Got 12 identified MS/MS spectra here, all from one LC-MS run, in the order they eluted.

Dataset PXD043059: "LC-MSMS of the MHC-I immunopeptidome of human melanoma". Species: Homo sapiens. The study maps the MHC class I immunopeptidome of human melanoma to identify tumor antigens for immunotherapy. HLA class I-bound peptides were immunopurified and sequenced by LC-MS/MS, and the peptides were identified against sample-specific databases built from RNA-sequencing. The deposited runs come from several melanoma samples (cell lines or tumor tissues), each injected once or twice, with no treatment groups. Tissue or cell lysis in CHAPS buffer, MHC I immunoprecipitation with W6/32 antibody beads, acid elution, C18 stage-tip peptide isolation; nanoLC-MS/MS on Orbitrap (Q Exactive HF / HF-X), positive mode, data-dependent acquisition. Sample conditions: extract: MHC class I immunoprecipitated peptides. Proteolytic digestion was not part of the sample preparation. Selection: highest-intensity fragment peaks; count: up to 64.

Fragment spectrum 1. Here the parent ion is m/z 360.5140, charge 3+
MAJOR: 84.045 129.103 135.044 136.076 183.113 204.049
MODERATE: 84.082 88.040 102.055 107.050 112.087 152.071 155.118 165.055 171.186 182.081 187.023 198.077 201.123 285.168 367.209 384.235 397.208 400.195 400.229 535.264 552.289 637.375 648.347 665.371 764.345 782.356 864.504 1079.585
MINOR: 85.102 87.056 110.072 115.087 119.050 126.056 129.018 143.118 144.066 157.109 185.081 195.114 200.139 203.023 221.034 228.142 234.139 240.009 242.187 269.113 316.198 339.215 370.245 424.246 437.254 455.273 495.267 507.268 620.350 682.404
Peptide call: RAGDNERVY (prob. 0.90)
Share of listed intensity explained: 20%
Protein's organism: Homo sapiens
Peak annotations:
182.081: y1
437.254: y3
228.142: b2
285.168: b3
400.195: b4
782.356: b7-NH3
84.045: imm(E-H2O)
87.056: imm(N)
88.040: imm(D)
102.055: imm(E)
112.087: imm(R-NH3)
136.076: imm(Y)

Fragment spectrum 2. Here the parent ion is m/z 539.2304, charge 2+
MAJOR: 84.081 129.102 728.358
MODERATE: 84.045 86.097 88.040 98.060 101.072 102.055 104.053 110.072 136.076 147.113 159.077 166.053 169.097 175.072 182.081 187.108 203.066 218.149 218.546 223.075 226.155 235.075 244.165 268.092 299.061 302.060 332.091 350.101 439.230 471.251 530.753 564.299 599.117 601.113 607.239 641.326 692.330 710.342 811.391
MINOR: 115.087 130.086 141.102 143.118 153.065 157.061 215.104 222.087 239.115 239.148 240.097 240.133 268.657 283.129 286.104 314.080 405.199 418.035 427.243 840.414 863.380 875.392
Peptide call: DSM[Oxidation]STTRTY (prob. 0.99)
Share of listed intensity explained: 29%
Protein's organism: Homo sapiens
Peak annotations:
182.081: y1
283.129: y2
439.230: y3
641.326: y5
728.358: y6
875.392: y7
203.066: b2
350.101: b3
710.342: y6-H2O
811.391: y7-CH4SO
286.104: b3-CH4SO
332.091: b3-H2O
88.040: a1
175.072: a2
104.053: imm(M)
136.076: imm(Y)

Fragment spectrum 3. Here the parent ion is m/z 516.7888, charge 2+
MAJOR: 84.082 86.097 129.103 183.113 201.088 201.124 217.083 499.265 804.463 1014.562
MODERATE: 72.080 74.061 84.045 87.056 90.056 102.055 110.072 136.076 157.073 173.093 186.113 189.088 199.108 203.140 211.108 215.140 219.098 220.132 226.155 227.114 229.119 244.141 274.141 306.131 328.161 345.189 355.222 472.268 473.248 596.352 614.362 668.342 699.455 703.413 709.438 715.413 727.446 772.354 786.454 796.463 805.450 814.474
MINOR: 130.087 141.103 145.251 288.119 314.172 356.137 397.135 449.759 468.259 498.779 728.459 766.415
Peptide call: EVTRKLSEA (prob. 0.99)
Share of listed intensity explained: 56%
Protein's organism: Homo sapiens
Peak annotations:
90.056: y1
219.098: y2
306.131: y3
703.413: y6
804.463: y7
229.119: b2
614.362: b5
727.446: b6
814.474: b7
472.268: b8²⁺
201.088: y2-H2O
288.119: y3-H2O
786.454: y7-H2O
211.108: b2-H2O
468.259: b4-H2O
596.352: b5-H2O
709.438: b6-H2O
355.222: b6-H2O²⁺
796.463: b7-H2O
102.055: a1
201.124: a2
699.455: a6
189.088: internal SE-CO
217.083: internal SE
72.080: imm(V)
74.061: imm(T)
84.045: imm(E-H2O)
84.082: imm(K-NH3)
86.097: imm(L/I)

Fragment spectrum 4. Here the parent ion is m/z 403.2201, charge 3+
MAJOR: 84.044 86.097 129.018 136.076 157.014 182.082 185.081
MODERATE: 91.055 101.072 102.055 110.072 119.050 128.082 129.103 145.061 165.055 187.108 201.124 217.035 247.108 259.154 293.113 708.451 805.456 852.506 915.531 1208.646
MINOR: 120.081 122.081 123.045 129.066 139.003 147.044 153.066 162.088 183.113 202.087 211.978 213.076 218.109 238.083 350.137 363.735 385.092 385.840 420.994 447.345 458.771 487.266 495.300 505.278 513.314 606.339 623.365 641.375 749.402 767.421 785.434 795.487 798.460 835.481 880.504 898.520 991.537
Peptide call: EVRKQISGQY (prob. 0.90)
Share of listed intensity explained: 40%
Protein's organism: Homo sapiens
Peak annotations:
182.082: y1
513.314: b4
641.375: b5
898.520: b8
293.113: y2-NH3
350.137: y3-NH3
495.300: b4-H2O
623.365: b5-H2O
880.504: b8-H2O
505.278: b9-NH3²⁺
102.055: a1
201.124: a2
84.044: imm(E-H2O)
86.097: imm(L/I)
101.072: imm(Q)
136.076: imm(Y)

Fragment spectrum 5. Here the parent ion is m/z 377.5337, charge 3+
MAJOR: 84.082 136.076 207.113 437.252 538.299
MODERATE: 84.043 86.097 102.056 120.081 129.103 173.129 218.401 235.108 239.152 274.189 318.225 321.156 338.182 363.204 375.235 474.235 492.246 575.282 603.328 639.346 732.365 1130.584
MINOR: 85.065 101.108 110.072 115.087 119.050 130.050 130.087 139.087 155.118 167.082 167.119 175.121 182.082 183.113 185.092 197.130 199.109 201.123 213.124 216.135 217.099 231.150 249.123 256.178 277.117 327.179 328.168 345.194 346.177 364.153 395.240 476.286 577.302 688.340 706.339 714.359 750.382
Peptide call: KSFETTVRY (prob. 0.99)
Share of listed intensity explained: 66%
Protein's organism: Homo sapiens
Peak annotations:
182.082: y1
338.182: y2
437.252: y3
538.299: y4
639.346: y5
216.135: b2
363.204: b3
492.246: b4
321.156: y2-NH3
750.382: y6-H2O
199.109: b2-NH3
345.194: b3-H2O
346.177: b3-NH3
474.235: b4-H2O
575.282: b5-H2O
101.108: a1
1130.584: precursor
364.153: internal SFE
84.043: imm(E-H2O)
84.082: imm(K-NH3)
102.056: imm(E)
120.081: imm(F)
136.076: imm(Y)

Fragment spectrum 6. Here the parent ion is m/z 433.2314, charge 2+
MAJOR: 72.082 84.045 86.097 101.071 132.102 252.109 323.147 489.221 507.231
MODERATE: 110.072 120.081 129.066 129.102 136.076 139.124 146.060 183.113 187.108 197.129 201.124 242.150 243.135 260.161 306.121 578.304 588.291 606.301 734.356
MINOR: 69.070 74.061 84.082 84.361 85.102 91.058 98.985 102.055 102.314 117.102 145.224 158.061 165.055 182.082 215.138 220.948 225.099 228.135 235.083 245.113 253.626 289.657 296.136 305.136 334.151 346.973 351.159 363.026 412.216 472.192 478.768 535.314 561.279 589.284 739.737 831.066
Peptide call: NHAPSVQI (prob. 0.95)
Share of listed intensity explained: 79%
Protein's organism: Homo sapiens
Peak annotations:
132.102: y1
260.161: y2
252.109: b2
323.147: b3
507.231: b5
606.301: b6
734.356: b7
242.150: y2-H2O
243.135: y2-NH3
235.083: b2-NH3
305.136: b3-H2O
306.121: b3-NH3
489.221: b5-H2O
245.113: b5-H2O²⁺
588.291: b6-H2O
578.304: a6
187.108: internal SV
228.135: internal VQ
72.082: imm(V)
84.045: imm(Q-NH3)
86.097: imm(L/I)
101.071: imm(Q)
110.072: imm(H)

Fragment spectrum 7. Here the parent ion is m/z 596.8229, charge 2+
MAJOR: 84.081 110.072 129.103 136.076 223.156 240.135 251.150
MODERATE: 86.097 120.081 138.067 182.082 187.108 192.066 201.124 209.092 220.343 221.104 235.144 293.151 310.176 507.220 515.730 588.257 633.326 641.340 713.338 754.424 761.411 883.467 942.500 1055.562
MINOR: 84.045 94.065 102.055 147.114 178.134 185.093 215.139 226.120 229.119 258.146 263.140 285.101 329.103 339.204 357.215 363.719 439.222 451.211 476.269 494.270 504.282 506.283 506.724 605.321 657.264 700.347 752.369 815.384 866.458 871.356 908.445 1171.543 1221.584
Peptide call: HIKDFIEKY (prob. 0.99)
Share of listed intensity explained: 62%
Protein's organism: Homo sapiens
Peak annotations:
182.082: y1
310.176: y2
439.222: y3
942.500: y7
1055.562: y8
251.150: b2
494.270: b4
641.340: b5
754.424: b6
883.467: b7
506.283: b8²⁺
293.151: y2-NH3
476.269: b4-H2O
866.458: b7-NH3
223.156: a2
240.135: internal EK-H2O
258.146: internal EK
357.215: internal IKD
504.282: internal IKDF
84.045: imm(E-H2O)
84.081: imm(K-NH3)
86.097: imm(L/I)
102.055: imm(E)
110.072: imm(H)
120.081: imm(F)
136.076: imm(Y)

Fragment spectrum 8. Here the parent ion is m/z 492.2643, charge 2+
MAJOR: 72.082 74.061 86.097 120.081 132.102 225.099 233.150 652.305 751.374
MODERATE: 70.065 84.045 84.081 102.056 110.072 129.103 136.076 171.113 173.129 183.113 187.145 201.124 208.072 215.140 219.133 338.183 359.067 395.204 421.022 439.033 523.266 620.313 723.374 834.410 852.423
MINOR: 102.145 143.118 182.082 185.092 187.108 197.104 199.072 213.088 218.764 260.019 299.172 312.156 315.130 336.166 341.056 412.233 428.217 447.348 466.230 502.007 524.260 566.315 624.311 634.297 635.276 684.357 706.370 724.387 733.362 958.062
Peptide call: SHLGQEVTL (prob. 0.99)
Share of listed intensity explained: 78%
Protein's organism: Homo sapiens
Peak annotations:
132.102: y1
233.150: y2
225.099: b2
338.183: b3
395.204: b4
523.266: b5
652.305: b6
751.374: b7
852.423: b8
215.140: y2-H2O
634.297: b6-H2O
635.276: b6-NH3
733.362: b7-H2O
834.410: b8-H2O
197.104: a2
624.311: a6
143.118: internal LG-CO
171.113: internal LG
173.129: internal VT-CO
183.113: internal VT-H2O
201.124: internal VT
299.172: internal LGQ
315.130: internal GQE
428.217: internal LGQE
72.082: imm(V)
74.061: imm(T)
84.045: imm(E-H2O)
86.097: imm(L/I)
102.056: imm(E)
110.072: imm(H)

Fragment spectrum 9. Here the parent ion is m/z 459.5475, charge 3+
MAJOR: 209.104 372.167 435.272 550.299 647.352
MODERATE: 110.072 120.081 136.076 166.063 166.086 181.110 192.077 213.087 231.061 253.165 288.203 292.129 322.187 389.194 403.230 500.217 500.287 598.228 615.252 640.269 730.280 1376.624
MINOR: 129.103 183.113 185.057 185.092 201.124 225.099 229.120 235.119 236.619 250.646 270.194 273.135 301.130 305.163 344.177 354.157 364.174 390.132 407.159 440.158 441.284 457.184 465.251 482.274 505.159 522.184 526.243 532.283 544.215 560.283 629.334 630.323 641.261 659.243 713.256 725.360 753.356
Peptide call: AHYQDDPDLRF (prob. 0.99)
Share of listed intensity explained: 81%
Protein's organism: Homo sapiens
Peak annotations:
166.086: y1
322.187: y2
435.272: y3
550.299: y4
647.352: y5
209.104: b2
372.167: b3
615.252: b5
730.280: b6
305.163: y2-NH3
532.283: y4-H2O
630.323: y5-NH3
354.157: b3-H2O
598.228: b5-NH3
713.256: b6-NH3
181.110: a2
1376.624: precursor
185.092: internal DP-CO
201.124: internal DL-CO
213.087: internal DP
229.120: internal DL
231.061: internal DD
270.194: internal LR
273.135: internal HY-CO
292.129: internal YQ
301.130: internal HY
407.159: internal YQD
482.274: internal PDLR
522.184: internal YQDD
544.215: internal HYQD
110.072: imm(H)
120.081: imm(F)
136.076: imm(Y)

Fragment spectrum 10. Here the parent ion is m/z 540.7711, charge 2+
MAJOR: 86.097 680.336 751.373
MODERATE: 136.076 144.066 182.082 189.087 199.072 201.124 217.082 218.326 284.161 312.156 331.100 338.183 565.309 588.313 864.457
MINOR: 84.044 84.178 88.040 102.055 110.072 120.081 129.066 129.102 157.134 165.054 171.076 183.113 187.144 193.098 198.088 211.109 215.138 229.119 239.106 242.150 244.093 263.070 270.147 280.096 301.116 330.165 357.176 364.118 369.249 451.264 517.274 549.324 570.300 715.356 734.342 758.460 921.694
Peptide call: DTIADNIRY (prob. 0.99)
Share of listed intensity explained: 78%
Protein's organism: Homo sapiens
Peak annotations:
182.082: y1
338.183: y2
451.264: y3
565.309: y4
680.336: y5
751.373: y6
864.457: y7
217.082: b2
330.165: b3
734.342: y6-NH3
199.072: b2-H2O
312.156: b3-H2O
88.040: a1
189.087: a2
187.144: internal TI-CO
215.138: internal TI
301.116: internal ADN
86.097: imm(L/I)
136.076: imm(Y)

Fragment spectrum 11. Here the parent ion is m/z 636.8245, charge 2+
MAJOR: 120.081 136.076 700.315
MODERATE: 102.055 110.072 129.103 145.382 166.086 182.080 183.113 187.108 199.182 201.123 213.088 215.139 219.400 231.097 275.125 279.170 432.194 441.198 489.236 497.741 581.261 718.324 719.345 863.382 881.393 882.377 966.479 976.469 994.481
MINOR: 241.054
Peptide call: ETVNHHYLLF (prob. 0.99)
Share of listed intensity explained: 83%
Protein's organism: Homo sapiens
Peak annotations:
166.086: y1
279.170: y2
231.097: b2
581.261: b5
718.324: b6
881.393: b7
441.198: b7²⁺
994.481: b8
497.741: b8²⁺
213.088: b2-H2O
700.315: b6-H2O
863.382: b7-H2O
432.194: b7-H2O²⁺
976.469: b8-H2O
489.236: b8-NH3²⁺
102.055: a1
966.479: a8
183.113: internal TV-H2O
201.123: internal TV
275.125: internal HH
110.072: imm(H)
120.081: imm(F)
136.076: imm(Y)

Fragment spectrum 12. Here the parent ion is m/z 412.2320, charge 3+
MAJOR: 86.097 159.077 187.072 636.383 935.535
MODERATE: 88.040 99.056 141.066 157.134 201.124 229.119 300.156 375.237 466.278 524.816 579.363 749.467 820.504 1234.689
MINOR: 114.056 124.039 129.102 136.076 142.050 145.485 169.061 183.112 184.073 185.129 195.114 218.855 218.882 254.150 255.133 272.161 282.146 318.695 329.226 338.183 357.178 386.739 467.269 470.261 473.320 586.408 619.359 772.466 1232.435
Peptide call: DALDALGLKRY (prob. 0.99)
Share of listed intensity explained: 89%
Protein's organism: Homo sapiens
Peak annotations:
338.183: y2
466.278: y3
579.363: y4
636.383: y5
318.695: y5²⁺
749.467: y6
375.237: y6²⁺
820.504: y7
935.535: y8
524.816: y9²⁺
187.072: b2
300.156: b3
619.359: y5-NH3
169.061: b2-H2O
282.146: b3-H2O
88.040: a1
159.077: a2
272.161: a3
1234.689: precursor
157.134: internal AL-CO
185.129: internal AL
201.124: internal LD-CO
229.119: internal LD
357.178: internal DALG
86.097: imm(L/I)
136.076: imm(Y)